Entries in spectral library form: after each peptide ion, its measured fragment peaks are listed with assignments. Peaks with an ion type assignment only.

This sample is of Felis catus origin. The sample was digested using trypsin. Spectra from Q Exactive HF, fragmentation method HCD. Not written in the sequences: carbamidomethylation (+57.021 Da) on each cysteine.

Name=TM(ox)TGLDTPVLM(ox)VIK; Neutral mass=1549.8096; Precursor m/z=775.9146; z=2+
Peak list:
129.103; 41 [y1-H2O+] / 130.087; 25 [y1-NH3+] / 147.113; 55 [y1+] / 185.092; 32 [b2-CH4SO+] / 249.090; 100 [b2+] /
260.197; 16 [y2+] / 286.141; 23 [b3-CH4SO+] / 310.212; 14 [int(PVL)] / 350.139; 14 [b3+] / 359.266; 12 [y3+] /
360.196; 16 [int(VLM(ox))] / 387.190; 16 [int(TGLD)] / 389.149; 15 [b4-H2O+] / 407.160; 14 [b4+] / 442.303; 20 [y4-CH4SO+] /
457.249; 18 [int(PVLM(ox))] / 506.299; 19 [y4+] / 555.389; 16 [y5-CH4SO+] / 556.316; 23 [int(PVLM(ox)V)] / 619.383; 14 [y5+] /
751.510; 37 [y7-CH4SO+] / 815.512; 30 [y7+] / 916.555; 17 [y8+] / 1238.742; 25 [y12-CH4SO+] / 1302.724; 13 [y12+]
Assignment confidence: high, 99%